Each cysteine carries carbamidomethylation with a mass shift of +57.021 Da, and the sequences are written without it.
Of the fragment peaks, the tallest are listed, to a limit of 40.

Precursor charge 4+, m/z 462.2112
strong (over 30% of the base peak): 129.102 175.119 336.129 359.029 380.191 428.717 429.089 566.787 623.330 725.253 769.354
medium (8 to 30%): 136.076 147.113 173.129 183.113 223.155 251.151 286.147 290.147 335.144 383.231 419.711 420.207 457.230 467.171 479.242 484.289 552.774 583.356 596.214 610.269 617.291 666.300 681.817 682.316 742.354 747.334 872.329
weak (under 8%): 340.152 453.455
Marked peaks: 175.119 is y1+; 286.147 is y7+++; 290.147 is y2+; 335.144 is b3-H2O+; 336.129 is b3-NH3+; 380.191 is y6++; 419.711 is y7-H2O++; 420.207 is y7-NH3++; 428.717 is y7++; 467.171 is b4-NH3+; 479.242 is y8++; 552.774 is y9++; 596.214 is b5-NH3+; 617.291 is y10++; 681.817 is y11++; 682.316 is int PPSRED; 725.253 is b6-NH3+; 742.354 is y6-NH3+; 747.334 is y12++; 872.329 is b7-NH3+
Sequences that fit:
- QSHMEEFTPPSREDR: 99%
Modified residues: none
Chemical formula: C76H116N24O28S
Calculated mass: 1844.8112 Da
Matched intensity: 55%
Protein match: Pre-mRNA cleavage complex 2 protein Pcf11 (PCF11, O94913)
Precursor neutral mass: 1844.816 Da

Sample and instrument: This one is from Homo sapiens. Experimental condition: strain: U2OS; treatment: untreated; time: 0 h; extract: His10-SUMO-2 conjugate purification (denaturing). Protein cleavage by trypsin. MS/MS fragmentation: HCD.